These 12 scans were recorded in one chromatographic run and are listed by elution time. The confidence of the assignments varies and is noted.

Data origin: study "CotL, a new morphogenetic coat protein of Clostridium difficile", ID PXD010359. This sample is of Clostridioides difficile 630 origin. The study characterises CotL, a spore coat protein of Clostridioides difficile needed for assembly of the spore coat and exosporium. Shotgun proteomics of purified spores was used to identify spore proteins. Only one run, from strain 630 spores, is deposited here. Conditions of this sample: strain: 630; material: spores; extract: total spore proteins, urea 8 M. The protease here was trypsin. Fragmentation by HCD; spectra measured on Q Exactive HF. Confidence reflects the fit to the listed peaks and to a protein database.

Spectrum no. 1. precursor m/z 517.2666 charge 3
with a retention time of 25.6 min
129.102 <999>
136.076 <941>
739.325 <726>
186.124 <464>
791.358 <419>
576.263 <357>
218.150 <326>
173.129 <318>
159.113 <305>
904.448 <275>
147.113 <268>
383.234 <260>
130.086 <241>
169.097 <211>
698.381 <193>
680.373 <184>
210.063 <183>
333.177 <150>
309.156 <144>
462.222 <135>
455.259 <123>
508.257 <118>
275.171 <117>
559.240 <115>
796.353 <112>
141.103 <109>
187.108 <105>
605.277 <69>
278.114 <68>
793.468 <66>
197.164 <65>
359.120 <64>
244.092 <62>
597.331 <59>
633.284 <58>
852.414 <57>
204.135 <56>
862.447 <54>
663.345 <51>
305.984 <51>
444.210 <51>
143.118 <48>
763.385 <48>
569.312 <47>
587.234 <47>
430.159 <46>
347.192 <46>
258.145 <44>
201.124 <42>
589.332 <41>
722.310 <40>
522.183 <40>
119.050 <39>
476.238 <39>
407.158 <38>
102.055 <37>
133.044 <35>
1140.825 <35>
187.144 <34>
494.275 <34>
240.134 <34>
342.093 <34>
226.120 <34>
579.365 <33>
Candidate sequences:
1) SVK[Carbamidomethyl]PAGTIYNEDAK | low, 50%
2) [Carbamidomethyl]-SVKPAGTIYNEDAK | very low, 20%
These differ only in where the modification sits.
Fragment ions (first sequence): 147.113: y1, 218.150: y2, 333.177: y3, 462.222: y4, 576.263: y5, 739.325: y6, 852.414: y7, 187.108: b2, 597.331: b6, 698.381: b7, 129.102: y1-H2O, 130.086: y1-NH3, 201.124: y2-NH3, 444.210: y4-H2O, 559.240: y5-NH3, 169.097: b2-H2O, 680.373: b7-H2O, 793.468: b8-H2O, 159.113: a2, 226.120: internal PAG, 244.092: internal NE, 278.114: internal YN, 359.120: internal NED, 407.158: internal YNE, 430.159: internal NEDA, 522.183: internal YNED, 102.055: imm(E), 136.076: imm(Y)

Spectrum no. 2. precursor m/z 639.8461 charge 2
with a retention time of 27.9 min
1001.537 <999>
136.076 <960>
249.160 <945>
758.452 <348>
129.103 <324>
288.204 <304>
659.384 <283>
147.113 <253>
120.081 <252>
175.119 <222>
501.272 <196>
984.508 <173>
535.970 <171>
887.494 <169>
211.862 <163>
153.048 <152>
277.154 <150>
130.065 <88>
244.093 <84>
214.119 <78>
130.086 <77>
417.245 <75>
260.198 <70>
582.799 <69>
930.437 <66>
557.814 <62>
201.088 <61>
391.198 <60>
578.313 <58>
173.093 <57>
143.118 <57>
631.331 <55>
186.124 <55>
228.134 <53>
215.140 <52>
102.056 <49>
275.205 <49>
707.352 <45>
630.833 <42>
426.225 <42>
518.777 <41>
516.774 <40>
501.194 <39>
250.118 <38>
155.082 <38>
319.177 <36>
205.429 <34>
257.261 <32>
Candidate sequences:
1) YINEVNKEIR picked at isotope +1 | very high, 99%
Fragment ions: 175.119: y1, 288.204: y2, 417.245: y3, 659.384: y5, 758.452: y6, 887.494: y7, 1001.537: y8, 501.272: y8 2+, 557.814: y9 2+, 277.154: b2, 391.198: b3, 984.508: y8-NH3, 249.160: a2, 630.833: parent-NH3 2+, 186.124: internal VN-CO, 214.119: internal VN, 228.134: internal IN, 244.093: internal NE, 102.056: imm(E), 136.076: imm(Y), 631.331: parent-NH3 2+ M+1

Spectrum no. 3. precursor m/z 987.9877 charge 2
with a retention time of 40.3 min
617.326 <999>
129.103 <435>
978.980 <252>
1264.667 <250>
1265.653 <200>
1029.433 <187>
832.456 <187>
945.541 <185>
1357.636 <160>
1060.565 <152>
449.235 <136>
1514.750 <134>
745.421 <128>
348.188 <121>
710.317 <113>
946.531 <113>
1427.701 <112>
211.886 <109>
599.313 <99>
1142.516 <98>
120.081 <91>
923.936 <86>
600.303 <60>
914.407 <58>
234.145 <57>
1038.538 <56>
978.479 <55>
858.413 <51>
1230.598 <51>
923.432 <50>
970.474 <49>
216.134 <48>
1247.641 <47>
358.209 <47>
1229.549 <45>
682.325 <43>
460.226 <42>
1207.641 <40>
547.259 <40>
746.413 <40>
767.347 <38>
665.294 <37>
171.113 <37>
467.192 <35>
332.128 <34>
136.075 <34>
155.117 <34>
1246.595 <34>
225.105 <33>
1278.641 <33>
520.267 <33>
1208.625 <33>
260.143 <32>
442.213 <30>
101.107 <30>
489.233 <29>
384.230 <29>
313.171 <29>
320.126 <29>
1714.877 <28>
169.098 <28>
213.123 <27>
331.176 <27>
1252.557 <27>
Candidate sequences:
1) KMAESYGFDISKPATNSK picked at isotope +1 | very high, 99%
Fragment ions: 234.145: y2, 348.188: y3, 449.235: y4, 520.267: y5, 617.326: y6, 745.421: y7, 832.456: y8, 945.541: y9, 1060.565: y10, 1207.641: y11, 1264.667: y12, 1427.701: y13, 1514.750: y14, 923.432: y17 2+, 260.143: b2, 331.176: b3, 460.226: b4, 547.259: b5, 710.317: b6, 767.347: b7, 914.407: b8, 1029.433: b9, 1142.516: b10, 1229.549: b11, 1357.636: b12, 129.103: y1-H2O, 216.134: y2-H2O, 599.313: y6-H2O, 600.303: y6-NH3, 1247.641: y12-NH3, 313.171: b3-H2O, 442.213: b4-H2O, 101.107: a1, 682.325: a6, 978.479: parent-H2O 2+, 978.980: parent-NH3 2+, 169.098: internal PA, 320.126: internal GFD, 332.128: internal MAE, 120.081: imm(F), 136.075: imm(Y), 923.936: y17 2+ M+1

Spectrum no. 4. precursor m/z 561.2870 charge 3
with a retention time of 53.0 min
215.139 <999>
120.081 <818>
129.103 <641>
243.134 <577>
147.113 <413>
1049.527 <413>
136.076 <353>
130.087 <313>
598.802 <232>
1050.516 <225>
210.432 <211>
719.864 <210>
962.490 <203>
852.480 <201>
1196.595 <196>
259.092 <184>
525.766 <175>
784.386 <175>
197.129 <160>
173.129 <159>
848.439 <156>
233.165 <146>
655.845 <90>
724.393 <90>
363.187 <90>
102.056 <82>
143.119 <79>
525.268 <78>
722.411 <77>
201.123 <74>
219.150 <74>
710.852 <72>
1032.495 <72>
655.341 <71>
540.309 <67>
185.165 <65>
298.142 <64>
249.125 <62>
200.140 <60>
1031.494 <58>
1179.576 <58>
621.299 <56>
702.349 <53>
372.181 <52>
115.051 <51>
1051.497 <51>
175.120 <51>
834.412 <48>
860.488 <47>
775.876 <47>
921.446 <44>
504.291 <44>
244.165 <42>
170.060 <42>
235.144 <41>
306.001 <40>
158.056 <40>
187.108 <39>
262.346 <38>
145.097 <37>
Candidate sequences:
1) IEELFSNTIRDSEK picked at isotope +1 | very high, 99%
Fragment ions: 147.113: y1, 363.187: y3, 848.439: y7, 962.490: y8, 1049.527: y9, 525.268: y9 2+, 1196.595: y10, 598.802: y10 2+, 655.341: y11 2+, 719.864: y12 2+, 784.386: y13 2+, 243.134: b2, 372.181: b3, 129.103: y1-H2O, 130.087: y1-NH3, 1032.495: y9-NH3, 1179.576: y10-NH3, 710.852: y12-H2O 2+, 775.876: y13-NH3 2+, 215.139: a2, 259.092: internal EE, 102.056: imm(E), 120.081: imm(F), 525.766: y9 2+ M+1, 655.845: y11 2+ M+1

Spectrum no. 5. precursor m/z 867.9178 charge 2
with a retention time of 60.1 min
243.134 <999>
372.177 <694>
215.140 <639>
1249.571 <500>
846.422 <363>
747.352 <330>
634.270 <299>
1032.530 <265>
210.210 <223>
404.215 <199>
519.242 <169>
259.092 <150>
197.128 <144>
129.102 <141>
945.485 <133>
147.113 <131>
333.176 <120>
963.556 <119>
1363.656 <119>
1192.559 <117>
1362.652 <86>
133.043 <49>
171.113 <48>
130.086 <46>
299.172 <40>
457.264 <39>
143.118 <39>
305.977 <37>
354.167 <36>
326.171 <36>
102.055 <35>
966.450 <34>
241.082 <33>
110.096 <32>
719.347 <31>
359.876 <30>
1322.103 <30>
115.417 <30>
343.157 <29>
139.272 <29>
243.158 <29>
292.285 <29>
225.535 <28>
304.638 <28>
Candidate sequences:
1) LEEIGC[Carbamidomethyl]SVVIDDAGEK picked at isotope +1 | very high, 99%
Fragment ions: 147.113: y1, 333.176: y3, 404.215: y4, 519.242: y5, 634.270: y6, 747.352: y7, 846.422: y8, 945.485: y9, 1032.530: y10, 1192.559: y11, 1249.571: y12, 1362.652: y13, 243.134: b2, 372.177: b3, 129.102: y1-H2O, 130.086: y1-NH3, 354.167: b3-H2O, 215.140: a2, 143.118: internal IG-CO, 171.113: internal IG, 241.082: internal EE-H2O, 259.092: internal EE, 102.055: imm(E), 133.043: imm(C(cam)), 1363.656: y13 M+1

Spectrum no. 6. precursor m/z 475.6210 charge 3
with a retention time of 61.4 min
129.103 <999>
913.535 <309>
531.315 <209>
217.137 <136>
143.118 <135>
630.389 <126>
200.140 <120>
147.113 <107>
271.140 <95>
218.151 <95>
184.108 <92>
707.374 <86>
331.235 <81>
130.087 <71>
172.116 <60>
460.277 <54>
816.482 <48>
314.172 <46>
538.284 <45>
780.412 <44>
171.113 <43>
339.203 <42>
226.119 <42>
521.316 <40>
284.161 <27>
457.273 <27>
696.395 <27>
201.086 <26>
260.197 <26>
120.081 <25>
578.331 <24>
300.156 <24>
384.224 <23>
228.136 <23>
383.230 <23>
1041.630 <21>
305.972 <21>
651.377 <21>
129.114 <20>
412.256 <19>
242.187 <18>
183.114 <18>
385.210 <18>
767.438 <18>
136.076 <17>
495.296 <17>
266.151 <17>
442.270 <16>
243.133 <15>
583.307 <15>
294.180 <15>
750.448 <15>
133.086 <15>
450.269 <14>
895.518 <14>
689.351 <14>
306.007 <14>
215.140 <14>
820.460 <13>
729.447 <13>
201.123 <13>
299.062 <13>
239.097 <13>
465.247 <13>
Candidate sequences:
1) [Carbamidomethyl]-VNIKPSVVAELAK | moderate, 75%
Fragment ions: 147.113: y1, 218.151: y2, 331.235: y3, 460.277: y4, 531.315: y5, 630.389: y6, 729.447: y7, 816.482: y8, 913.535: y9, 457.273: y9 2+, 1041.630: y10, 521.316: y10 2+, 271.140: b2, 384.224: b3, 696.395: b6, 130.087: y1-NH3, 200.140: y2-H2O, 201.123: y2-NH3, 442.270: y4-H2O, 895.518: y9-H2O, 495.296: b4-NH3, 129.103: a1, 143.118: internal VA-CO, 171.113: internal VA, 201.086: internal AE, 215.140: internal EL-CO, 228.136: internal NI, 242.187: internal IK, 243.133: internal EL, 266.151: internal PSV-H2O, 284.161: internal PSV, 300.156: internal VAE, 314.172: internal AEL, 383.230: internal PSVV, 385.210: internal AELA, 412.256: internal KPSV, 583.307: internal PSVVAE

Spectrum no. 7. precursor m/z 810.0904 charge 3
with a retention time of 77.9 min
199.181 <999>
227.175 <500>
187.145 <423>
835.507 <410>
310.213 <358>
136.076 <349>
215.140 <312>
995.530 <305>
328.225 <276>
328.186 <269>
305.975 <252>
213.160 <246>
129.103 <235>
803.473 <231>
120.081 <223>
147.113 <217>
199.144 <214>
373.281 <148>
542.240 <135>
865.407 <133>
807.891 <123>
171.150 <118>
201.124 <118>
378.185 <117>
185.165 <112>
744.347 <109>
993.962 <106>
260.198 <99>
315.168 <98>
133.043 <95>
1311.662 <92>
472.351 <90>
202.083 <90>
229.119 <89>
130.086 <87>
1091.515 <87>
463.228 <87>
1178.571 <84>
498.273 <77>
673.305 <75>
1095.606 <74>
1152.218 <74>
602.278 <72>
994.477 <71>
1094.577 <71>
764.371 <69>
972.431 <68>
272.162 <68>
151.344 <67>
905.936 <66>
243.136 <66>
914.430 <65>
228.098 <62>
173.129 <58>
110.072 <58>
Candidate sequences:
1) LLTLGTVDSGGTGC[Carbamidomethyl]VC[Carbamidomethyl]PEHVLLK picked at isotope +2 | high, 90%
Fragment ions: 147.113: y1, 260.198: y2, 373.281: y3, 187.145: y3 2+, 472.351: y4, 835.507: y7, 995.530: y8, 498.273: y8 2+, 1311.662: y11, 914.430: y17 2+, 227.175: b2, 328.225: b3, 129.103: y1-H2O, 130.086: y1-NH3, 905.936: y17-NH3 2+, 310.213: b3-H2O, 199.181: a2, 173.129: internal TV-CO, 185.165: internal VL-CO, 201.124: internal TV, 202.083: internal SGG, 213.160: internal VL, 215.140: internal LT, 272.162: internal TLG, 463.228: internal PEHV, 110.072: imm(H), 133.043: imm(C(cam))

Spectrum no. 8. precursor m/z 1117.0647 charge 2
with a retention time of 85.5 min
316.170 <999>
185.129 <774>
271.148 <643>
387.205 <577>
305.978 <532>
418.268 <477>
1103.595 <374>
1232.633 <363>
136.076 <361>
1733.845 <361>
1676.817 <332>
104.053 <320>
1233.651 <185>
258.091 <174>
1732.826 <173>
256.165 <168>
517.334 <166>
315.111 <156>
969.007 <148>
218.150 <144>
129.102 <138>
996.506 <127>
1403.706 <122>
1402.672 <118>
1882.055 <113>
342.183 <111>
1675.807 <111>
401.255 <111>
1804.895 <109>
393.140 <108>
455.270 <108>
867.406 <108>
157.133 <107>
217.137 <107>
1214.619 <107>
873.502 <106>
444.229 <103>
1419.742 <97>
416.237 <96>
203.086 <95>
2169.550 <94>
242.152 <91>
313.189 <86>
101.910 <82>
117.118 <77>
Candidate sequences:
1) IAMIAGPC[Carbamidomethyl]SVETEDQIVSIAK picked at isotope +1 | very high, 98%
Fragment ions: 218.150: y2, 418.268: y4, 517.334: y5, 873.502: y8, 1103.595: y10, 1232.633: y11, 1675.807: y15, 1732.826: y16, 185.129: b2, 316.170: b3, 129.102: y1-H2O, 1214.619: y11-H2O, 157.133: a2, 203.086: internal AM, 242.152: internal QI, 258.091: internal PC[Carbamidomethyl], 315.111: internal GPC[Carbamidomethyl], 387.205: internal AMIA, 104.053: imm(M), 1676.817: y15 M+1

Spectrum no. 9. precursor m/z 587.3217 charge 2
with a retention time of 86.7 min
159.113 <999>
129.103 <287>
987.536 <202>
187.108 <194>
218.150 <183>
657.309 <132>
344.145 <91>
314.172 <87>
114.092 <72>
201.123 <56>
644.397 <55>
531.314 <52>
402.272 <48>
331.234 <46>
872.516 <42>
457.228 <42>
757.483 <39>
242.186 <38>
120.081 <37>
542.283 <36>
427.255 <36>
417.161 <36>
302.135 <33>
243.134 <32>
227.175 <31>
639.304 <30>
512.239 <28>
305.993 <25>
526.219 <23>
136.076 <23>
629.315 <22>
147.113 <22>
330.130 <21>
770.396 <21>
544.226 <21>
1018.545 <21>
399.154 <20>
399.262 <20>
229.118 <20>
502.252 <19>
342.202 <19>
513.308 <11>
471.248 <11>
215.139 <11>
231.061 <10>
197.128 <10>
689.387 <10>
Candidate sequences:
1) SVDDLLEAIKA | very high, 99%
Fragment ions: 218.150: y2, 331.234: y3, 402.272: y4, 531.314: y5, 644.397: y6, 757.483: y7, 872.516: y8, 987.536: y9, 187.108: b2, 302.135: b3, 417.161: b4, 201.123: y2-NH3, 513.308: y5-H2O, 399.154: b4-H2O, 512.239: b5-H2O, 159.113: a2, 215.139: internal LE-CO, 227.175: internal LL, 229.118: internal DL, 231.061: internal DD, 242.186: internal IK, 243.134: internal LE, 314.172: internal LEA, 330.130: internal VDD, 342.202: internal DLL, 344.145: internal DDL, 427.255: internal LLEA, 457.228: internal DDLL, 471.248: internal DLLE

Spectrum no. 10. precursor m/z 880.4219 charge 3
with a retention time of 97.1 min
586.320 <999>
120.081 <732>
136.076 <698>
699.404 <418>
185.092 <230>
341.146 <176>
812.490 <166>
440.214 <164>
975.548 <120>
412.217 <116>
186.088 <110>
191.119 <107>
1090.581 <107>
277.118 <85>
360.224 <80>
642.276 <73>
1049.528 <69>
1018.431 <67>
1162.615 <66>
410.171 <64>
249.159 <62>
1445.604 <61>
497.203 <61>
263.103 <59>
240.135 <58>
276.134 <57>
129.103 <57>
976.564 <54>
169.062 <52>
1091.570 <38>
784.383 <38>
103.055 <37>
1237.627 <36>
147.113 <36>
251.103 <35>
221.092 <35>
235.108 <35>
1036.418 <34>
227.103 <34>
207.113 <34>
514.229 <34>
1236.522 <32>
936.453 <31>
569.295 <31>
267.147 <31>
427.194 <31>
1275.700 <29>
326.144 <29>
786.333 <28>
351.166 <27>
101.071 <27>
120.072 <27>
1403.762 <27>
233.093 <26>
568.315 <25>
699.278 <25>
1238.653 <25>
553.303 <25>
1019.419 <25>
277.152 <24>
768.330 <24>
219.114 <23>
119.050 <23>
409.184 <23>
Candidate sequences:
1) AFPGGNTSQGSYSFFDYIIPENVK picked at isotope +1 | high, 90%
Fragment ions: 147.113: y1, 360.224: y3, 586.320: y5, 699.404: y6, 812.490: y7, 975.548: y8, 1090.581: y9, 219.114: b2, 129.103: y1-H2O, 568.315: y5-H2O, 569.295: y5-NH3, 1236.522: b13-H2O, 191.119: a2, 186.088: internal QG, 207.113: internal SF-CO, 227.103: internal PE, 233.093: internal SY-H2O, 235.108: internal SF, 251.103: internal SY, 263.103: internal FD, 326.144: internal PGGN, 341.146: internal PEN, 410.171: internal FFD, 427.194: internal PGGNT, 440.214: internal PENV, 497.203: internal SFFD, 514.229: internal PGGNTS, 101.071: imm(Q), 120.081: imm(F), 136.076: imm(Y)

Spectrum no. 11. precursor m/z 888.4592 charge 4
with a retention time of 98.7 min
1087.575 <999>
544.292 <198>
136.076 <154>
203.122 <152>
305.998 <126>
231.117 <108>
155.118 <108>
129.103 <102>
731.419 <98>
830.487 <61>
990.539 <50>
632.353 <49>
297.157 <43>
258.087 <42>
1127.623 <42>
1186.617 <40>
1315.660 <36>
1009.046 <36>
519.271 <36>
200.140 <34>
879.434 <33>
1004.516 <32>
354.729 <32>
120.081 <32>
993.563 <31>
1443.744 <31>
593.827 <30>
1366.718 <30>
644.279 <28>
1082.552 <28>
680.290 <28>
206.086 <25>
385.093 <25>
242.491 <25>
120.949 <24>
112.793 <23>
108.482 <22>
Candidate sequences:
1) VMTSSSSPGVALKQEGITYAVGAEVPC[Carbamidomethyl]VVLNVMR picked at isotope +1 | high, 90%
Fragment ions: 203.122: y3 2+, 519.271: y4, 632.353: y5, 731.419: y6, 830.487: y7, 990.539: y8, 1087.575: y9, 544.292: y9 2+, 593.827: y10 2+, 1315.660: y11, 1443.744: y13, 231.117: b2, 680.290: b7, 1004.516: b20 2+, 1082.552: b22 2+, 136.076: imm(Y)

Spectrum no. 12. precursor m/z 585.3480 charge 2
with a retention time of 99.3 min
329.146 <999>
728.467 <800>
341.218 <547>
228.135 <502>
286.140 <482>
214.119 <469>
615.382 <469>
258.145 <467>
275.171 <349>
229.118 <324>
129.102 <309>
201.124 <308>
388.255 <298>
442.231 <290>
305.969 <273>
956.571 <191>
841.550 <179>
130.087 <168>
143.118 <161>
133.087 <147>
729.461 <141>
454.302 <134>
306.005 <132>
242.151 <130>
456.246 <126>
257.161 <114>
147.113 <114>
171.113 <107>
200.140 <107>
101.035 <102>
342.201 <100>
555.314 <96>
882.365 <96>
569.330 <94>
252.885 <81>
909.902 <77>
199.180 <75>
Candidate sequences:
1) [Carbamyl]-GLDILNIIQK | high, 85%
Fragment ions: 147.113: y1, 275.171: y2, 388.255: y3, 615.382: y5, 728.467: y6, 841.550: y7, 956.571: y8, 101.035: b1, 214.119: b2, 329.146: b3, 442.231: b4, 555.314: b5, 129.102: y1-H2O, 130.087: y1-NH3, 257.161: y2-H2O, 258.145: y2-NH3, 200.140: internal LN-CO, 201.124: internal LD-CO, 228.135: internal LN, 229.118: internal LD, 242.151: internal IQ, 341.218: internal ILN, 342.201: internal LDI, 454.302: internal ILNI, 456.246: internal DILN